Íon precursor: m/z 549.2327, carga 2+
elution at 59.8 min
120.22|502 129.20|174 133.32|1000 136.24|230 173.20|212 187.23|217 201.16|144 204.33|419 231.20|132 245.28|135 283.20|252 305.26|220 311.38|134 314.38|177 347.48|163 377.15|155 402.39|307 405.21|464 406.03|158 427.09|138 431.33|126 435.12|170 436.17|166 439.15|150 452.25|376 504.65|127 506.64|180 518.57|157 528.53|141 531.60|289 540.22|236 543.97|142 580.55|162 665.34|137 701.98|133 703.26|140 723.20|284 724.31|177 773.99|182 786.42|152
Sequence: DEC[Carbamidomethyl]LQFTAN - 0.99
Modifications: carbamidomethylation on C3; Backbone bonds with an ion: 7 of 8; Protein match: Proteasome subunit beta type-6 (Psmb6, Q60692); Organism: Mus musculus
Labelled peaks: immonium F at 120.22, y1 at 133.32, y2-NH3 at 187.23, y2 at 204.33, b2 at 245.28, y3 at 305.26, b3 at 405.21, b3 iso1 at 406.03, y4 at 452.25, b4 at 518.57, y5 at 580.55

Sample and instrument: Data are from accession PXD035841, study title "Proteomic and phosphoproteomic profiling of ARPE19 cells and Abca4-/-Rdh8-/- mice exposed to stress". The study covers Homo sapiens and Mus musculus. Recorded for this sample: genotype: Abca4-/-Rdh8-/- double knockout; material: retina. Proteins were digested with trypsin. Setup: Orbitrap Fusion Lumos, HCD. Fragment m/z values are accurate only to about 0.5.